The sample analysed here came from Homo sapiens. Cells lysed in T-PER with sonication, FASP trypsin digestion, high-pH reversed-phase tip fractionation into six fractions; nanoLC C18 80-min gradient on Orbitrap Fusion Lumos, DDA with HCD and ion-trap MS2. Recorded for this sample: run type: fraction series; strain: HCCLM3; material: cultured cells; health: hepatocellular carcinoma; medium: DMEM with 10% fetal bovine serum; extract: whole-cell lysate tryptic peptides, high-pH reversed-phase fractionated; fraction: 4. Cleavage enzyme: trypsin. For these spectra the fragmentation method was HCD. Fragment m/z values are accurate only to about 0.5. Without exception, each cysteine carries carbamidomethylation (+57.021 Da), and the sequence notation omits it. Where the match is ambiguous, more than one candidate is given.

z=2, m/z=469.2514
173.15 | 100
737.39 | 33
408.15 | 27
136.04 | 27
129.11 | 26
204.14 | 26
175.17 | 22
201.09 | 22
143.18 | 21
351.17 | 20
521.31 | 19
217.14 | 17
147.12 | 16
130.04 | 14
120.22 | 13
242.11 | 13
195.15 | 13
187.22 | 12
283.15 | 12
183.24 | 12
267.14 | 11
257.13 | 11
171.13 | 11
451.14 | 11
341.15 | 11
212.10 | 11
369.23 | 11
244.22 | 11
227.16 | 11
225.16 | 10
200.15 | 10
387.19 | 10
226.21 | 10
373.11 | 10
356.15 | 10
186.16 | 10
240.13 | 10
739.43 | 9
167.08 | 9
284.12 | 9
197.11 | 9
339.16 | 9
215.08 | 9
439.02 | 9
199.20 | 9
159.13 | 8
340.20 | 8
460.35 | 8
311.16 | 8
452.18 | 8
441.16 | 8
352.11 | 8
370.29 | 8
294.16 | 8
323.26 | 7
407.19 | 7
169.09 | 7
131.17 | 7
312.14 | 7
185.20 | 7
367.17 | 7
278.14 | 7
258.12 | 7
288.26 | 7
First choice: SLSEIGFGK
Certainty: almost certain
Not ruled out: none close
Modifications: none
Elemental formula: C42H68N10O14
Monoisotopic mass: 936.4916 Da
Intensity explained: 39%
Peptide ends: one end was not made by the enzyme
Order taken from the database: S1-L2
Fragment annotation:
ion	m/z
a2	173.15
y7	737.39
y4	408.15
y1-H2O	129.11
y2	204.14
b2	201.09
y3	351.17
y5	521.31
y1	147.12
imm F	120.22
y7 2+	369.23
y2-H2O	186.16
parent-H2O 2+	460.35
b3	288.26